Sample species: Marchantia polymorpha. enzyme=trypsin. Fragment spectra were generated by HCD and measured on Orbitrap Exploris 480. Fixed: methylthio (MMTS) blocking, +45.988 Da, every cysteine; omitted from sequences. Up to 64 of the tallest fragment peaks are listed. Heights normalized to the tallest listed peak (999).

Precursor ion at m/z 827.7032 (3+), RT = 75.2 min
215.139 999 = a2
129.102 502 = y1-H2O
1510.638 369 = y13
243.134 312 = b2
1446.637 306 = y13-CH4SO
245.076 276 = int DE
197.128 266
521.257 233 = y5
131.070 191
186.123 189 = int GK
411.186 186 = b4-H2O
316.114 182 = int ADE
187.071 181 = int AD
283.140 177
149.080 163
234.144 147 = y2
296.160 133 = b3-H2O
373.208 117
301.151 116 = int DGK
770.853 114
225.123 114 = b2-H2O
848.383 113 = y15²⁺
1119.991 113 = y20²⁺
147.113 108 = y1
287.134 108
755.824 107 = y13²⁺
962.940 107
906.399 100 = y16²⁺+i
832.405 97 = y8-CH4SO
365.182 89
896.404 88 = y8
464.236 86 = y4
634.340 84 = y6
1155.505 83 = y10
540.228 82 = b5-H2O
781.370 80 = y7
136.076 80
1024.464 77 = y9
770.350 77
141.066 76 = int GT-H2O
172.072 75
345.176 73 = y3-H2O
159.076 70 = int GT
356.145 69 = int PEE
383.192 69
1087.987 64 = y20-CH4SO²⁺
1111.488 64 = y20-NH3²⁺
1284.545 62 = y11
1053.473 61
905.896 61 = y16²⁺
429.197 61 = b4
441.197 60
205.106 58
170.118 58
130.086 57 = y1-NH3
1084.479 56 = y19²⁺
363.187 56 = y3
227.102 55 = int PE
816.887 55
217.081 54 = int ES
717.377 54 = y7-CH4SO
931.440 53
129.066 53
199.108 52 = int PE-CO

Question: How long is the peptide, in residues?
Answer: Number of residues: 22.

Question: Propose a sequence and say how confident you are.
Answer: ELADELDGKPEEMQDM[Oxidation]LGTESK - 99%